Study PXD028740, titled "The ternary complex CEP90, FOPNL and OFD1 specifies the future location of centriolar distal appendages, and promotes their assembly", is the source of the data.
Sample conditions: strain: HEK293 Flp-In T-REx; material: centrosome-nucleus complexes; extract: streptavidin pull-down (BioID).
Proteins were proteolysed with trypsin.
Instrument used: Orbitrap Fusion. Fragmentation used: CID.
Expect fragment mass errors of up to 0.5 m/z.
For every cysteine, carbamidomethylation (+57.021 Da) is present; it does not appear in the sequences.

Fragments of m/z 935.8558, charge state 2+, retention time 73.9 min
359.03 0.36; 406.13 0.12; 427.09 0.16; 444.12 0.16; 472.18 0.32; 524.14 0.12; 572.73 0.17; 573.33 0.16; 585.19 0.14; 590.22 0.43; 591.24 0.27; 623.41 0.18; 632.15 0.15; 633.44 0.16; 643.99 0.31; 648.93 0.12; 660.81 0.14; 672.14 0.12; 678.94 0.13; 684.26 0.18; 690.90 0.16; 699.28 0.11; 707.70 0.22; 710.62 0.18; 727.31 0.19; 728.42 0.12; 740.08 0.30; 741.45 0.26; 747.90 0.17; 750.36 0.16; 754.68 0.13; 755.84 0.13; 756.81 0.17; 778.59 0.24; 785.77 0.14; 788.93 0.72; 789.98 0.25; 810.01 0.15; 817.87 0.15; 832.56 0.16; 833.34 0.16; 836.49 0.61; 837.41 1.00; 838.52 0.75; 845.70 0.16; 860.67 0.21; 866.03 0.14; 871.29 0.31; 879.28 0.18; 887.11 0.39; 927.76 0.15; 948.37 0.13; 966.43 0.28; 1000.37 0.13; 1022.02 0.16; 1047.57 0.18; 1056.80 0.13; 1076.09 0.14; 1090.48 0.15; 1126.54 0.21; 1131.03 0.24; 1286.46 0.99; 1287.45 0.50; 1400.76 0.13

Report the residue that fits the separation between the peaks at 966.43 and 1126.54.
The difference is 160.11, which corresponds to cysteine (C) with carbamidomethylation, residue mass 160.03.

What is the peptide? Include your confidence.
1. DGGELLCCDTCPSSYH - 0.99

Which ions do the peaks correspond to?
359.03 is b4+, 406.13 is y3+, 444.12 is a5+, 472.18 is b5+, 585.19 is b6+, 590.22 is y5+, 643.99 is y10++, 727.31 is b7-H2O+, 728.42 is b7-H2O+ 13C, 750.36 is y6+, 756.81 is y12++, 948.37 is y8-H2O+, 966.43 is y8+, 1126.54 is y9+, 1286.46 is y10+, 1287.45 is y10+ 13C

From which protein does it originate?
Chromodomain-helicase-DNA-binding protein 4 (CHD4, Q14839), residues 457 to 472.